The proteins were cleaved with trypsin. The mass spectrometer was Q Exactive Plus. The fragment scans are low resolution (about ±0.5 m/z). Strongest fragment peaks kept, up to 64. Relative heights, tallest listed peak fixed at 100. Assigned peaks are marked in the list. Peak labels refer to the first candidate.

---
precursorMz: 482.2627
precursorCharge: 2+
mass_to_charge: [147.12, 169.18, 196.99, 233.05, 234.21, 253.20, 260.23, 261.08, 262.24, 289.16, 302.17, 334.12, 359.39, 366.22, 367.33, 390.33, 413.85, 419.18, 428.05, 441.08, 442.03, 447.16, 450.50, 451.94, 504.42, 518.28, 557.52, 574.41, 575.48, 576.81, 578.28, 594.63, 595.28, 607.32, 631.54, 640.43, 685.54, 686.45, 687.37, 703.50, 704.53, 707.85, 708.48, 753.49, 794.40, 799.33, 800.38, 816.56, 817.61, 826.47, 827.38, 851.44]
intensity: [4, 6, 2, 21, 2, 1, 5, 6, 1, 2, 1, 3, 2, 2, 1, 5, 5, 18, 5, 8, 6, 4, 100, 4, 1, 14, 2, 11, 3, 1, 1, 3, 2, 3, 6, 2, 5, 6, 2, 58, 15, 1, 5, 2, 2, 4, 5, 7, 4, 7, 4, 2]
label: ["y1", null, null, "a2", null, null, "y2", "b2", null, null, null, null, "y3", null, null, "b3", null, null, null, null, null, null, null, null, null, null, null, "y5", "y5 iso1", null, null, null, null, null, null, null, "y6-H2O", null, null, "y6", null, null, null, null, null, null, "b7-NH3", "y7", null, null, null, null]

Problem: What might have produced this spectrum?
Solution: {"M[+15.9949]IENTVIK": "confident, 99%"}

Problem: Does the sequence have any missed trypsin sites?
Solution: No site was missed.

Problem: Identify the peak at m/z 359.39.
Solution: m/z 359.39 represents y3, namely the last 3 residues (VIK), charge 1+.

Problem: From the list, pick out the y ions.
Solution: y1, y2, y3, y5, y6 and y7.